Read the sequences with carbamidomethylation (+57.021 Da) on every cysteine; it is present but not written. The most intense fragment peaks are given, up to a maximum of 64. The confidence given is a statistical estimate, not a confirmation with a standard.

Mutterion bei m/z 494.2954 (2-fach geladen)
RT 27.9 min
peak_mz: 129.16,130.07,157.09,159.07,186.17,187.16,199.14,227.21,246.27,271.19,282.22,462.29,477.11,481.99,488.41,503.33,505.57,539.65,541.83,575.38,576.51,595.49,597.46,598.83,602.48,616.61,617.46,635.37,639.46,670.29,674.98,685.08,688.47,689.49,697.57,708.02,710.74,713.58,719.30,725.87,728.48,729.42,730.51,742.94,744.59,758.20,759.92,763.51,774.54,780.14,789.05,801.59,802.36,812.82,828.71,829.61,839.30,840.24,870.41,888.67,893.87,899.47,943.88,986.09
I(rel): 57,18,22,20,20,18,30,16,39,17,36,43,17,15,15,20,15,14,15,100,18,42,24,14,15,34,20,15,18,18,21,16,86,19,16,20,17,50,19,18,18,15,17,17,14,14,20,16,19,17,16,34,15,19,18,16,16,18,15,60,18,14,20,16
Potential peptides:
  VSIILSEAR: confident, 99%
Modified residues: none; Calculated mass: 986.5760 Da; Mass error: +0.2 ppm; Explained intensity: 33%; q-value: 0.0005; Source protein: Protein HflC (hflC, P57630); Location: 232-240; Observed mass: 986.576 Da
Assignments: 246.27 y2, 462.29 y4, 575.38 y5, 688.47 y6, 801.59 y7, 888.67 y8, 187.16 b2, 282.22 b3-H2O, 595.49 b6-H2O, 576.51 y5 iso1, 689.49 y6 iso1

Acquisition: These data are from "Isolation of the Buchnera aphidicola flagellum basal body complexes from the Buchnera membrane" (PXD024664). Sampled organism(s): Buchnera aphidicola str. APS (Acyrthosiphon pisum). Sample details: strain: APS (symbiont of Acyrthosiphon pisum); material: Buchnera cells isolated from pea aphids; host: Acyrthosiphon pisum line LSR1, 4th instar. Digestion enzyme: trypsin. MS used: Orbitrap Fusion. Fragment m/z values are accurate only to about 0.5.